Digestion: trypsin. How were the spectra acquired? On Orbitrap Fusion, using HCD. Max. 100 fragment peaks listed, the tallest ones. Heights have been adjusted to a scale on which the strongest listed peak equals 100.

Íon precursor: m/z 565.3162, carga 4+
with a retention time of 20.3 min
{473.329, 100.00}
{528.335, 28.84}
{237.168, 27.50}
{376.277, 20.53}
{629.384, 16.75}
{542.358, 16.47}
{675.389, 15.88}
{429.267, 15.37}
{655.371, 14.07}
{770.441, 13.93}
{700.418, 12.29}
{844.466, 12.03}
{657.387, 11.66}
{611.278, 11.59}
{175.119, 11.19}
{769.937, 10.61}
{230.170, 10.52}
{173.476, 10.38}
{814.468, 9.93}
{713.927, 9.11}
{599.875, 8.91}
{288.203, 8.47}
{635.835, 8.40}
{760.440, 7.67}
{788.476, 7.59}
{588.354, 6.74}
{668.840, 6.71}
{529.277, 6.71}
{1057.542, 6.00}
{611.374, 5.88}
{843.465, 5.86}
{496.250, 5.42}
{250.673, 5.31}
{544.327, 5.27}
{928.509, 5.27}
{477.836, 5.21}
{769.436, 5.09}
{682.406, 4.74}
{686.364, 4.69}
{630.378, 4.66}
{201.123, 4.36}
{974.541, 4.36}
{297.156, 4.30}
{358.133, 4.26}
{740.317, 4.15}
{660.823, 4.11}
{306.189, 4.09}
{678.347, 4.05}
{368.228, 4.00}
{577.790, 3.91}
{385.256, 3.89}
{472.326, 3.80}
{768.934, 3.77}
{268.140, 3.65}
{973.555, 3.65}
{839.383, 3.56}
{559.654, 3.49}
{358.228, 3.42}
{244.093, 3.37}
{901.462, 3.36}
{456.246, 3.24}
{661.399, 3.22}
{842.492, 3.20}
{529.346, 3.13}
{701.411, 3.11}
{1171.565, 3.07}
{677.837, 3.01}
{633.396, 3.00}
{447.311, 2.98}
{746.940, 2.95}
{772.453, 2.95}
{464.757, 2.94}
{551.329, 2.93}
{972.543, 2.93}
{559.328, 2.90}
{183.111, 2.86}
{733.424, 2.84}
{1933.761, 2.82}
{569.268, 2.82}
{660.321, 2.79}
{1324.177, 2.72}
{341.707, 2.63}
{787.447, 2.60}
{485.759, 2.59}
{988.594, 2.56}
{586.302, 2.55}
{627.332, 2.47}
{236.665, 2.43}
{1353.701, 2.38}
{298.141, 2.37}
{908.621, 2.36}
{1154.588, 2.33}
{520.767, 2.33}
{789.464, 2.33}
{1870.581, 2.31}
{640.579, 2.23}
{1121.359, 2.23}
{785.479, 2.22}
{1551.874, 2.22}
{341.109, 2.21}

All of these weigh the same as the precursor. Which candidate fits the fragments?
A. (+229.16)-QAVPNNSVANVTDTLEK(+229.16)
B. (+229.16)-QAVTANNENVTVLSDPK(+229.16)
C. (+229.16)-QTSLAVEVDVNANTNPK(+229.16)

Choice B ((+229.16)-QAVTANNENVTVLSDPK(+229.16)). The counts of b and y ions that match are 4 for A, 16 for B and 4 for C.

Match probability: 0.99
Ion assignments: 473.329 y2, 528.335 b3, 237.168 y2(2+), 376.277 y1, 629.384 b4, 675.389 y4, 429.267 b2, 700.418 b5, 657.387 y4-18, 230.170 whole tag, 814.468 b6, 788.476 y5, 588.354 y3, 1057.542 b8, 611.374 b4-18, 544.327 y8(2+), 928.509 b7, 682.406 b5-18, 201.123 internal-VT, 358.133 internal-NNE, 358.228 b1, 244.093 internal-NE, 183.111 internal-VT-18, 988.594 y7, 1353.701 b11-18